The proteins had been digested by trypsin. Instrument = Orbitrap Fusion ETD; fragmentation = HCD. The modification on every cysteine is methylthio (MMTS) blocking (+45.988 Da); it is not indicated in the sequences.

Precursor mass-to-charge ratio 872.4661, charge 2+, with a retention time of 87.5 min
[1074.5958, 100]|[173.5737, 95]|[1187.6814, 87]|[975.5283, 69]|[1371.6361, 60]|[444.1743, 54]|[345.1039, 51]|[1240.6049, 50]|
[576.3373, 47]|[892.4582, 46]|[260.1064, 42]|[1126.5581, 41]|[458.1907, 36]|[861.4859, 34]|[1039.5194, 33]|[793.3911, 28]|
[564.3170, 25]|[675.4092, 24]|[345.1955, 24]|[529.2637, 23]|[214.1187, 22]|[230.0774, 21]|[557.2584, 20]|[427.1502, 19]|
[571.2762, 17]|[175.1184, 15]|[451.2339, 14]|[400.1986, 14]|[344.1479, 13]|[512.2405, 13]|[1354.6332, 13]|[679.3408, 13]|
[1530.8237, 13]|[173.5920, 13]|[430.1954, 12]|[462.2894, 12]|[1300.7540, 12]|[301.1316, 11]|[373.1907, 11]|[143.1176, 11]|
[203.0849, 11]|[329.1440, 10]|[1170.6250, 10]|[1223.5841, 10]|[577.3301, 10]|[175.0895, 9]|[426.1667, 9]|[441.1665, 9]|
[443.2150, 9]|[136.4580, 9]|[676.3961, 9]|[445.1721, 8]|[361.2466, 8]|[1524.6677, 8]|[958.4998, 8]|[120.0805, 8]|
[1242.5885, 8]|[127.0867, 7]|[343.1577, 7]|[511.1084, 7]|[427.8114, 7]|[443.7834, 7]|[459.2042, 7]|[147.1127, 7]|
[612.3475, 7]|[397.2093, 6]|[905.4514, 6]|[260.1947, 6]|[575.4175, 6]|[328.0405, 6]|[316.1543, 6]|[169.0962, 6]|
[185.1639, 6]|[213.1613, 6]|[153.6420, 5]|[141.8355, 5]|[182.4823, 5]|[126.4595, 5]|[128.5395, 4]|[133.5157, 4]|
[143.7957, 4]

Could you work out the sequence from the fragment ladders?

Precursor m/z = 872.4661, charge = 2+, neutral mass = 1742.918 Da.

y series, reading in from the C-terminus, initial value water plus a proton (19.018):
y1 147.1127: +128.0949 = K
y2 260.1947: +113.0820 = L/I
y3 361.2466: +101.0519 = T
y4 462.2894: +101.0428 = T
y5 576.3373: +114.0479 = N
y6 675.4092: +99.0719 = V
y7 861.4859: +186.0767 = W
y8 975.5283: +114.0424 = N
y9 1074.5958: +99.0675 = V
y10 1187.6814: +113.0856 = L/I
y11 1300.7540: +113.0726 = L/I
y13 1530.8237: +230.0697 = maybe D + D
Remainder from the last y ion to MH+: 213.10 = a gap that may be N + V (this step gives no order)

b series from the N-terminal end, starting value H+ (1.007):
b2 214.1187: +213.1114 = a gap that may be G + R, or N + V (this step gives no order)
b3 329.1440: +115.0253 = D
b4 444.1743: +115.0303 = D
b5 557.2584: +113.0841 = L/I

The steps fix {213.1114}DDLLVNWVNTTLK, where a mass stands for residues that they leave open. Read L as L or I.

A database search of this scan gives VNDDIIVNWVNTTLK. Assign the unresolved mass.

213.1114 Da is VN, whose residues add up to 213.111.
Whole peptide: calculated 1742.920 Da, measured 1742.918.

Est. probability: 0.99
Annotation: y1 = 147.1127 | y2 = 260.1947 | y3 = 361.2466 | y4 = 462.2894 | y5 = 576.3373 | y6 = 675.4092 | y7 = 861.4859 | y8 = 975.5283 | y9 = 1074.5958 | y10 = 1187.6814 | y11 = 1300.7540 | y13 = 1530.8237 | b2 = 214.1187 | b3 = 329.1440 | b4 = 444.1743 | b5 = 557.2584 | y8-NH3 = 958.4998 | b4-H2O = 426.1667 | b4-NH3 = 427.1502 | a5 = 529.2637 | internal-DDI = 344.1479 | internal-NDD = 345.1039 | internal-VNW = 400.1986 | internal-NDDI = 458.1907